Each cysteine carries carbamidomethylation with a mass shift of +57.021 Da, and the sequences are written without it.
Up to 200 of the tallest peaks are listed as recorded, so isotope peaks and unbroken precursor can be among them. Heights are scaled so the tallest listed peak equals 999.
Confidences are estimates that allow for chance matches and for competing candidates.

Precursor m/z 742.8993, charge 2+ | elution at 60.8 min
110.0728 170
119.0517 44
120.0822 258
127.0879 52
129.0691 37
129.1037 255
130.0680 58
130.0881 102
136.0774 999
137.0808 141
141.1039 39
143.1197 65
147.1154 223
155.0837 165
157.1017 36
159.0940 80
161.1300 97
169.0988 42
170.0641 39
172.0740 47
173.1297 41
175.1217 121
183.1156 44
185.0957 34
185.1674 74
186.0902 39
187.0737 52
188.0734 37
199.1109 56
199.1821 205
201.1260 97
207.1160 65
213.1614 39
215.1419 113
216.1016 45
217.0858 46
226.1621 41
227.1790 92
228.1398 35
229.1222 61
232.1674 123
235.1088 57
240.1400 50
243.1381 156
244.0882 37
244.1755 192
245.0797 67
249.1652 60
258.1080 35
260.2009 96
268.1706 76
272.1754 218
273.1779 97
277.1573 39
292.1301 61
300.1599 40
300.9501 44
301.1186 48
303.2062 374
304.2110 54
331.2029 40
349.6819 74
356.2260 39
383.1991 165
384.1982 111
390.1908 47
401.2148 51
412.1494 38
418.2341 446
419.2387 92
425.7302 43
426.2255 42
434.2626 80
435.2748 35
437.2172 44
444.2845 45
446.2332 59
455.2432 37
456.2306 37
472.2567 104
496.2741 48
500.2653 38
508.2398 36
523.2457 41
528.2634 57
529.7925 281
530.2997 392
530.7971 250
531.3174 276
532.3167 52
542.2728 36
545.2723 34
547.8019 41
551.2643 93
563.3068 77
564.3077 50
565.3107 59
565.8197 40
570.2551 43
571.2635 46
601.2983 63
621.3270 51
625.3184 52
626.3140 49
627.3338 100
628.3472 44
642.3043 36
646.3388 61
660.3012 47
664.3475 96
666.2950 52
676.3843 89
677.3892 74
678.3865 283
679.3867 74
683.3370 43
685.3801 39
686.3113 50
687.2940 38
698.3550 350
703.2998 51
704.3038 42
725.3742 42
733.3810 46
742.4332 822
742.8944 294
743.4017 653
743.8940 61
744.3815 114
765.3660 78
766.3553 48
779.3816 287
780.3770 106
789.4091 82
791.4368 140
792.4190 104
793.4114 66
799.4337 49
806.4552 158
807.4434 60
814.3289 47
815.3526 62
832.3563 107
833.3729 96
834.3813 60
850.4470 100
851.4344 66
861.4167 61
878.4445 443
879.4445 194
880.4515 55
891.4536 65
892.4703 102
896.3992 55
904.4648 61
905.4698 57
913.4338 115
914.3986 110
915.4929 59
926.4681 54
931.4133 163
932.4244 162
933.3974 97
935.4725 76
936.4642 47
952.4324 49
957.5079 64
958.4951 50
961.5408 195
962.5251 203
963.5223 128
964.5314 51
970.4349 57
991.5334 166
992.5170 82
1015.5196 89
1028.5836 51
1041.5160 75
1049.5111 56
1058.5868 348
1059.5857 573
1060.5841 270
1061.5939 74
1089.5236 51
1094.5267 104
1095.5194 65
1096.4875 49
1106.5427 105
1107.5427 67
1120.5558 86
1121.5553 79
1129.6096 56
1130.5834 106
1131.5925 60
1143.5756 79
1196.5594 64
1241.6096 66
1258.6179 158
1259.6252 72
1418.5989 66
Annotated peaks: immonium H = 110.0728 | immonium F = 120.0822 | y1-H2O = 129.1037 | y1-NH3 = 130.0881 | y1 = 147.1154 | y3 = 331.2029 | y4 = 444.2845 | a5 = 500.2653 | b5 = 528.2634 | y10²⁺ = 547.8019 | b12²⁺ = 621.3270 | b6 = 627.3338 | b9 = 926.4681 | b10 = 1041.5160 | b12 = 1241.6096
Candidate: SGVFHVEGLDLSPK
Confidence in the match: 0.60
Runners-up: another sequence or form, 0.40
Observed mass: 1483.784 Da
Looks chimeric with: KEDGTFYEFGEDIPEAPER (3+), giving y1 = 175.1217 | y4 = 472.2567 | y5 = 601.2983 | y6 = 698.3550 | b12 = 1418.5989

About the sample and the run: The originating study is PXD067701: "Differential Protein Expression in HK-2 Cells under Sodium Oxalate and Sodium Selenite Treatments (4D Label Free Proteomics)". Organism(s): Homo sapiens. Recorded for this sample: strain: HK-2; material: cells; treatment: sodium oxalate. The digest was prepared with trypsin. Instrument and fragmentation method: Q Exactive, HCD.